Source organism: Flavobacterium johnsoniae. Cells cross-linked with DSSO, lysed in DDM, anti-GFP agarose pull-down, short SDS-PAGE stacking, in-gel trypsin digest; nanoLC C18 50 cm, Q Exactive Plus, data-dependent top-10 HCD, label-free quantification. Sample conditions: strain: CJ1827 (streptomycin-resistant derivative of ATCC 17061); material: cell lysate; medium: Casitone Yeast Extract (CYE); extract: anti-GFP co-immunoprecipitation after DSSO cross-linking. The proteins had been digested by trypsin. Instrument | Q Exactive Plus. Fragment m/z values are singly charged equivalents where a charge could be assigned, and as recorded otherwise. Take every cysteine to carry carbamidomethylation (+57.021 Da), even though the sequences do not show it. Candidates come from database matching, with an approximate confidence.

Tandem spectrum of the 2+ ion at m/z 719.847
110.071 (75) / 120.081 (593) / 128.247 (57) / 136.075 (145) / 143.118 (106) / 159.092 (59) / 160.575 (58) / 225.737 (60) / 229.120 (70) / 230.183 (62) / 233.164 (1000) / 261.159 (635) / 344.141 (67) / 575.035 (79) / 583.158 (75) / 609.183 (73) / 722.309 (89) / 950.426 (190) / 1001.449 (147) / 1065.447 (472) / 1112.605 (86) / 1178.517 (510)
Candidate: IFIDDLNNAM[Oxidation]EK
Match confidence: 0.90
Could also be: none
PTMs: oxidation on M10
Theoretical neutral mass: 1437.6810 Da
Share of listed intensity explained: 79%
Protein: Peptidase E (SAMN05444388_101131, A0A1M5FW51)
Measured neutral mass: 1437.679 Da
Explained peaks:
* 120.08 = imm F
* 233.16 = a2
* 261.16 = b2
* 344.14 = IDD internal
* 722.31 = y6
* 950.43 = y8
* 1001.45 = y9-CH4SO
* 1065.45 = y9
* 1178.52 = y10